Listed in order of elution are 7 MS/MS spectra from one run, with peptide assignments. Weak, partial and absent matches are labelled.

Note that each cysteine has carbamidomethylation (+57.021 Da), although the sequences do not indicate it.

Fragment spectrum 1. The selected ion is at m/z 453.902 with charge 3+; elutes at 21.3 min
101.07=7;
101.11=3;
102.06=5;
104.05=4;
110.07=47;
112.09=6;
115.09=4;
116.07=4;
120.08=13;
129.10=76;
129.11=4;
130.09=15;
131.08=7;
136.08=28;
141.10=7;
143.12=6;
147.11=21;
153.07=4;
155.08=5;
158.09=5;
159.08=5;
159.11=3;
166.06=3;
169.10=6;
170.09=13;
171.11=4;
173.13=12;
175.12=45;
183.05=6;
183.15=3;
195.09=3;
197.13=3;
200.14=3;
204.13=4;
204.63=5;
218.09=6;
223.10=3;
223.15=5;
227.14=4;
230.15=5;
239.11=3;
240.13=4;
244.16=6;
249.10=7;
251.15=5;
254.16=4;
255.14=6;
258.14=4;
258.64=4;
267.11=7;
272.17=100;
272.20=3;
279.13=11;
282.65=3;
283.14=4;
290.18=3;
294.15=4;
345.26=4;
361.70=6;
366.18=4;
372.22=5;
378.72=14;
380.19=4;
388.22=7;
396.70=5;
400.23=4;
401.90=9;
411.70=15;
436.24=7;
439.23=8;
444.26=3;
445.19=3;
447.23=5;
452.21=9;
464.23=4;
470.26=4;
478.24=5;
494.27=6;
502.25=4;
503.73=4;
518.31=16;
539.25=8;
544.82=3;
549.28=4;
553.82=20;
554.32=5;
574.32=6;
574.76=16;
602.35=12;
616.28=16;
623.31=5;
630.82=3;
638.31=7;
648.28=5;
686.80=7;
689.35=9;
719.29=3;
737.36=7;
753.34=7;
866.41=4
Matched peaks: 101.11 imm(K) | 102.06 imm(E) | 104.05 imm(M) | 110.07 imm(H) | 129.10 y1-H2O | 130.09 y1-NH3 | 147.11 y1 | 218.09 y4-NH3++ | 230.15 y2-CH4SO | 294.15 y2 | 361.70 b6++ | 388.22 y4-CH4SO | 396.70 b7-NH3++ | 452.21 y4 | 494.27 b4 | 502.25 y9++ | 574.32 y6-CH4SO | 630.82 y11++ | 638.31 y6 | 753.34 y7 | 866.41 y8
Putative peptide: VKEHIN(+0.98)SVSAM(+15.99)K
ID confidence: probable
Other possibilities: n/a

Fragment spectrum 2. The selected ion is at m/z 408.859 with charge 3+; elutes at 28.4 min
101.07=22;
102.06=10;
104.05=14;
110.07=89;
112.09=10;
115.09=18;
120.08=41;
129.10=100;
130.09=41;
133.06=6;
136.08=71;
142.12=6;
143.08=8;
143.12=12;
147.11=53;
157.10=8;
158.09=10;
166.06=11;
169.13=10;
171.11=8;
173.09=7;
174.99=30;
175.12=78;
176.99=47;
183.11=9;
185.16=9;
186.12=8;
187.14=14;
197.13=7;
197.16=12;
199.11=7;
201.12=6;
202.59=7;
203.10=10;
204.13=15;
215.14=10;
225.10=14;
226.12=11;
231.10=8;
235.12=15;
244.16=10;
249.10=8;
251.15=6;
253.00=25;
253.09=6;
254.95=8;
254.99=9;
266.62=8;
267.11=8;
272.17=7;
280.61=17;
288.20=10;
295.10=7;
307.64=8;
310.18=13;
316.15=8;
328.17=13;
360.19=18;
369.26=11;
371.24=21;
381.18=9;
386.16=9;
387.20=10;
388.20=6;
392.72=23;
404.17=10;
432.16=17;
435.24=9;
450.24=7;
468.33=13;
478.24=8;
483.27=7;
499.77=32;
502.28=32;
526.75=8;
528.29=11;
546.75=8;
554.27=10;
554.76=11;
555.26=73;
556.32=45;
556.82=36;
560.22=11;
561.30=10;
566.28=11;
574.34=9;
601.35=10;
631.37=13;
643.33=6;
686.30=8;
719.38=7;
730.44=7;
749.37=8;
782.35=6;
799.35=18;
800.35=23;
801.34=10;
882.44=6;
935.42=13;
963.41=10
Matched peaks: 101.07 imm(Q) | 102.06 imm(E) | 104.05 imm(M) | 110.07 imm(H) | 112.09 imm(R-NH3) | 158.09 y1-NH3 | 166.06 b1 | 175.12 y1 | 267.11 a2 | 280.61 b4++ | 295.10 b2 | 371.24 y3-CH4SO | 404.17 a3 | 432.16 b3 | 435.24 y3 | 502.28 y4-CH4SO | 560.22 b4 | 566.28 y4 | 601.35 y5-CH4SO
Putative peptide: (+27.99)-HEHQVMLM(+15.99)R
ID confidence: outside chance
Other possibilities: (+27.99)-HEHQVM(+15.99)LMR (outside chance)
The doubt is over which residue is modified.

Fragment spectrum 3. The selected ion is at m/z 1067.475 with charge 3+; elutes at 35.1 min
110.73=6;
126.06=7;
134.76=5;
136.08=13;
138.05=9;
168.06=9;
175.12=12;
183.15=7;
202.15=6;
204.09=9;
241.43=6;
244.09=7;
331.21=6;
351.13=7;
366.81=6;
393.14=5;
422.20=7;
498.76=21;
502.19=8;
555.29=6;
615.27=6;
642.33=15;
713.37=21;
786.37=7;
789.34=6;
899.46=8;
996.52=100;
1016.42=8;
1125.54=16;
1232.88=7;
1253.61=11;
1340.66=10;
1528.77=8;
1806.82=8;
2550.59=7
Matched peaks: 136.08 imm(Y) | 175.12 y1 | 183.15 a2 | 244.09 int(QD) | 331.21 y3 | 498.76 y10++ | 502.19 int(PQM(+15.99)E) | 555.29 y5 | 615.27 b5 | 642.33 y6 | 713.37 y7 | 789.34 b7 | 899.46 y9 | 996.52 y10 | 1125.54 y11 | 1253.61 y12 | 1340.66 y13 | 1806.82 y17
Putative peptide: IPQM(+15.99)ESSTNSSSQDYSTSQEPSVASSHGVR isolated at M+1
ID confidence: probable
Other possibilities: n/a

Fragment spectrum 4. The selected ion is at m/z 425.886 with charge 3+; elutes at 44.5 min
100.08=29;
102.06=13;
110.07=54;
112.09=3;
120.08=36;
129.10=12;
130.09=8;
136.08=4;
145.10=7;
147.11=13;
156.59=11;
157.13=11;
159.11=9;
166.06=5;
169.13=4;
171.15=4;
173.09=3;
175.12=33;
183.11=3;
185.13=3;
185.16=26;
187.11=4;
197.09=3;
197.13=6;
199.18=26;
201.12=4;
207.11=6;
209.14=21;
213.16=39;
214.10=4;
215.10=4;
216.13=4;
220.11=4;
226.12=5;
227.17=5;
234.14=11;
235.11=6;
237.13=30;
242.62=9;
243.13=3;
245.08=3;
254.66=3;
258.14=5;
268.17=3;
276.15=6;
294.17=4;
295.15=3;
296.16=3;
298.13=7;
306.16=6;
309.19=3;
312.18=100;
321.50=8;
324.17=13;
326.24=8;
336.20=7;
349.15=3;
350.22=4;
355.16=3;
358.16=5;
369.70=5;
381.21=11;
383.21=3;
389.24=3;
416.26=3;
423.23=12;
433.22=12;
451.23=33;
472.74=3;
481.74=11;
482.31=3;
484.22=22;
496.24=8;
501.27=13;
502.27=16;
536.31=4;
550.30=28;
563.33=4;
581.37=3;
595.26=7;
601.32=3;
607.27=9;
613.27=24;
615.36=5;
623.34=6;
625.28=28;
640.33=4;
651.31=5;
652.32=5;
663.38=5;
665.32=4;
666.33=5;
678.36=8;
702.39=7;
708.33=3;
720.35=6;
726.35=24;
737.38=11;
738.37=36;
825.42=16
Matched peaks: 100.08 a1 | 102.06 imm(E) | 110.07 imm(H) | 112.09 imm(R-NH3) | 156.59 y2++ | 175.12 y1 | 185.16 int(VI-CO) | 187.11 a2 | 197.09 b2-H2O | 209.14 int(VH-CO) | 213.16 int(VI) | 214.10 y3++ | 215.10 b2 | 226.12 b4++ | 237.13 int(VH) | 242.62 y4++ | 243.13 int(IE) | 294.17 y2-H2O | 295.15 y2-NH3 | 296.16 b3-H2O | 298.13 y5-H2O++ | 306.16 int(SVH-H2O) | 312.18 y2 | 321.50 y8+++ | 324.17 int(SVH) | 336.20 int(VHV) | 350.22 int(HVI) | 423.23 a4 | 433.22 b4-H2O | 451.23 b4 | 472.74 y8-H2O++ | 481.74 y8++ | 484.22 y4 | 550.30 b5 | 595.26 y5-H2O | 613.27 y5 | 663.38 b6 | 708.33 y6-H2O | 726.35 y6 | 825.42 y7
Putative peptide: (+27.99)-VSVHVIEGDHR
ID confidence: probable
Other possibilities: n/a

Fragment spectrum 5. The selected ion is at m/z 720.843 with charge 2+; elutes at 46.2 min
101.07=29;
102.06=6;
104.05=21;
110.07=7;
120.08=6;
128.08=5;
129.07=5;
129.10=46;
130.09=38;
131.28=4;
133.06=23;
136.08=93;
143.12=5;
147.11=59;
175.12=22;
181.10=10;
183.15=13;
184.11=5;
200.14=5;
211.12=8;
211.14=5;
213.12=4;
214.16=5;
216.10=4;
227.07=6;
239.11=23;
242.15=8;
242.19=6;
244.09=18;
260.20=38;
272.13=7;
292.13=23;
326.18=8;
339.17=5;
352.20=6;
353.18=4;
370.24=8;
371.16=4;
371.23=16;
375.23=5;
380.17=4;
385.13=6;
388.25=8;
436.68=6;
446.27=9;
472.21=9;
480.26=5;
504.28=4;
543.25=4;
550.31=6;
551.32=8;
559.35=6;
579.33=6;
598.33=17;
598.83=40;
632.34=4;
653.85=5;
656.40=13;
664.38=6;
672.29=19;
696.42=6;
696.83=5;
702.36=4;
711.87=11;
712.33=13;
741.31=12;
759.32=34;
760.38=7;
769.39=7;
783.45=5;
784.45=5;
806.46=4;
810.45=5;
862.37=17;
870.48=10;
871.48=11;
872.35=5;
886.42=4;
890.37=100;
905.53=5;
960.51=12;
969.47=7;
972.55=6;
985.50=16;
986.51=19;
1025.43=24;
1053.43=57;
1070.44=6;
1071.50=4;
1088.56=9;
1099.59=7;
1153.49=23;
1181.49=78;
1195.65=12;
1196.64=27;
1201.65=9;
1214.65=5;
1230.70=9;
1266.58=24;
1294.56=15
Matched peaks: 101.07 imm(Q) | 102.06 imm(E) | 104.05 imm(M) | 129.10 y1-H2O | 130.09 y1-NH3 | 136.08 imm(Y) | 147.11 y1 | 214.16 int(QI-CO) | 242.15 int(QI) | 242.19 y2-H2O | 260.20 y2 | 272.13 b2 | 292.13 int(YQ) | 370.24 y3-H2O | 371.16 b7-H2O++ | 371.23 y3-NH3 | 380.17 b7++ | 388.25 y3 | 436.68 b8-H2O++ | 472.21 b4 | 543.25 b5 | 551.32 y4 | 672.29 b6 | 712.33 p-NH3++ | 741.31 b7-H2O | 759.32 b7 | 769.39 y6 | 862.37 a8 | 872.35 b8-H2O | 890.37 b8 | 969.47 y8 | 1025.43 a9 | 1053.43 b9 | 1153.49 a10 | 1181.49 b10 | 1266.58 a11 | 1294.56 b11
Putative peptide: (+27.99)-SRAEAESMYQIK
ID confidence: uncertain
Other possibilities: S(+27.99)RAEAESMYQIK (outside chance)
The doubt is over which residue is modified.

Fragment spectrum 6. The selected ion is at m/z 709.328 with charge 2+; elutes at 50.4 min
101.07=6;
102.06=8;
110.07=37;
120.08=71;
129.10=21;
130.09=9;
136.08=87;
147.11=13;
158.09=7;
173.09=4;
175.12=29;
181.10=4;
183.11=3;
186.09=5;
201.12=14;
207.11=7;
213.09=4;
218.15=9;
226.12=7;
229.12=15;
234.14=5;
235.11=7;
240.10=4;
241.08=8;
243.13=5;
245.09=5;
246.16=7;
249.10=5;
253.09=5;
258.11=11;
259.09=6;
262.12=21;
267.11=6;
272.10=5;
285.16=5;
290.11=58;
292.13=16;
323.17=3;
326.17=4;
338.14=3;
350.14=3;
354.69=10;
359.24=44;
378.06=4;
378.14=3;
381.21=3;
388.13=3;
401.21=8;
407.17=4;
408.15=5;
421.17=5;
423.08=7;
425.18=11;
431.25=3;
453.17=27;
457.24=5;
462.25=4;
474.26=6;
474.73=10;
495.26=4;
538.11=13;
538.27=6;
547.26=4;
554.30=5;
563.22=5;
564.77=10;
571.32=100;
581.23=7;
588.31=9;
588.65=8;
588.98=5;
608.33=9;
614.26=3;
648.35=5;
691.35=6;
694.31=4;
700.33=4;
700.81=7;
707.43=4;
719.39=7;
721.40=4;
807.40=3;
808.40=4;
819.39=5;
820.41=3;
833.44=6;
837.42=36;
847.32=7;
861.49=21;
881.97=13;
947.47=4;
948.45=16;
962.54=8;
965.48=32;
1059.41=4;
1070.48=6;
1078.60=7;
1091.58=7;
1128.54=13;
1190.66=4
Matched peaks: 101.07 imm(Q) | 102.06 imm(E) | 110.07 imm(H) | 120.08 imm(F) | 136.08 imm(Y) | 158.09 y1-NH3 | 175.12 y1 | 201.12 int(DL-CO) | 213.09 int(PD) | 229.12 int(DL) | 240.10 int(QE-H2O) | 246.16 y2 | 249.10 int(EH-H2O) | 258.11 int(QE) | 262.12 a2 | 267.11 int(EH) | 272.10 b2-H2O | 290.11 b2 | 292.13 int(YQ) | 326.17 int(PDL) | 350.14 int(HPD) | 354.69 y6++ | 359.24 y3 | 421.17 int(YQE) | 425.18 a3 | 453.17 b3 | 457.24 y4-NH3 | 474.26 y4 | 474.73 y8-NH3++ | 563.22 b4-H2O | 564.77 y9++ | 571.32 y5 | 581.23 b4 | 691.35 y6-NH3 | 700.33 p-H2O++ | 700.81 p-NH3++ | 837.42 y7 | 947.47 y8-H2O | 948.45 y8-NH3 | 965.48 y8 | 1059.41 b8 | 1128.54 y9
Putative peptide: (+27.99)-NFYQEHPDLAR
ID confidence: probable
Other possibilities: n/a

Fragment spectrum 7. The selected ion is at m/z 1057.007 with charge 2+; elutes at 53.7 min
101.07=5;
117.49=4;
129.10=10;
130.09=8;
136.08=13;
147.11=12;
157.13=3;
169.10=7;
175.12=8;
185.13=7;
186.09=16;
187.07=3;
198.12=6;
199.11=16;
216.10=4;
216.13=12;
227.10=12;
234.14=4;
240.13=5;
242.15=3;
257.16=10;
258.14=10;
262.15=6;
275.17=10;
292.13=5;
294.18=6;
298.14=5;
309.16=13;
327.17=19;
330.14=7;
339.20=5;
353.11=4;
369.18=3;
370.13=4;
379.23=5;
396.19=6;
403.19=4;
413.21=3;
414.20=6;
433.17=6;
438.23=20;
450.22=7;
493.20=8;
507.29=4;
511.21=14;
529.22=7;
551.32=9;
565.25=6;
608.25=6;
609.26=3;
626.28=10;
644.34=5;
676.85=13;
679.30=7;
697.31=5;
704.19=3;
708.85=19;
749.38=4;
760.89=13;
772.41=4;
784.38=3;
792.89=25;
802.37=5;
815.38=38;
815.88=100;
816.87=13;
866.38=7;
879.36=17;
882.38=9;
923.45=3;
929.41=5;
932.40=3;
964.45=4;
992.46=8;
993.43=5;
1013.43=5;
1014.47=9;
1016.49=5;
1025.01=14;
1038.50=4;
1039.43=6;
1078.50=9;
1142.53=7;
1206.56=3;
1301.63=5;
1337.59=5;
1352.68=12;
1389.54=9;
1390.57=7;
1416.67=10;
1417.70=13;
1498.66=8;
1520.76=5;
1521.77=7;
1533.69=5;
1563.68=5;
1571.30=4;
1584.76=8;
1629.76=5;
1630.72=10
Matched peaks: 101.07 imm(Q) | 129.10 y1-H2O | 130.09 y1-NH3 | 136.08 imm(Y) | 147.11 y1 | 199.11 b2 | 257.16 y2-H2O | 258.14 y2-NH3 | 275.17 y2 | 309.16 b3-H2O | 327.17 b3 | 339.20 int(PLQ) | 379.23 int(PAPL) | 396.19 b4-H2O | 414.20 b4 | 438.23 y3 | 507.29 int(PAPLQ) | 511.21 b5-H2O | 529.22 b5 | 551.32 y4 | 626.28 b6 | 676.85 y11-CH4SO++ | 679.30 b7-H2O | 697.31 b7 | 708.85 y11++ | 749.38 y6-CH4SO | 760.89 y13-CH4SO++ | 784.38 y13-NH3++ | 792.89 y13++ | 1025.01 p-CH4SO++ | 1078.50 y8 | 1206.56 y9 | 1301.63 y10-H2O | 1584.76 y13
Putative peptide: (+27.99)-LGQSDPAPLQHQM(+15.99)DIYQK
ID confidence: probable
Other possibilities: n/a

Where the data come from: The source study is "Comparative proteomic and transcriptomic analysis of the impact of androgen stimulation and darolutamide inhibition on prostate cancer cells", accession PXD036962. The specimen is from Homo sapiens. Recorded for this sample: strain: VCaP; material: prostate cancer cell line. Protease for the digest: trypsin. Spectra were recorded on Q Exactive Plus using HCD fragmentation.